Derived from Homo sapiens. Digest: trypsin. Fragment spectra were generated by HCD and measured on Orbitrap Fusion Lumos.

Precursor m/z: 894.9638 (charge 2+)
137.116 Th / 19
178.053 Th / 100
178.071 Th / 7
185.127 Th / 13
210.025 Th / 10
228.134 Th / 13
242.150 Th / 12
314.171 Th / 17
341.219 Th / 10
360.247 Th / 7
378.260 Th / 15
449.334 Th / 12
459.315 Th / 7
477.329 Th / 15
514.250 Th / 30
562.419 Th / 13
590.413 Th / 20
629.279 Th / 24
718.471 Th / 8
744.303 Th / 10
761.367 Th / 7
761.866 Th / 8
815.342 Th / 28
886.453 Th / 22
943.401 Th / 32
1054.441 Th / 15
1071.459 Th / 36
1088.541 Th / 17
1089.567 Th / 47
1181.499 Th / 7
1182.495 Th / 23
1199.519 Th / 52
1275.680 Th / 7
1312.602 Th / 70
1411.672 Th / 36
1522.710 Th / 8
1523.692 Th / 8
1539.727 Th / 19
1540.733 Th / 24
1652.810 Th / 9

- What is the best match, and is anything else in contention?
  K[+8.0142]IQVLQQQADDAEER[+10.0083]
Match confidence: firm

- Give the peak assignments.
  1312.602: y11; 1199.519: y10; 1071.459: y9; 1411.672: y12; 943.401: y8; 514.250: y4; 815.342: y7; 1540.733: y13 M+1; 629.279: y5; 1182.495: y10-NH3; 886.453: precursor-NH3++; 590.413: b5; 1539.727: y13; 314.171: y2; 1054.441: y9-NH3; 477.329: b4; 378.260: b3; 562.419: a5; 185.127: y1; 228.134: internal-QV; 242.150: internal-IQ; 449.334: a4; 341.219: internal-IQV; 744.303: y6; 1652.810: y14; 1522.710: y13-NH3; 761.866: y13-H2O++ M+1; 718.471: b6; 1181.499: y10-H2O; 761.367: y13-H2O++; 1275.680: b11; 360.247: b3-H2O; 459.315: b4-H2O

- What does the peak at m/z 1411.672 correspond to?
  Peak m/z 1411.672 -> y12: the last 12 residues (VLQQQADDAEER), charge 1+.

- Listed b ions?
  b3, b4, b5, b6 and b11.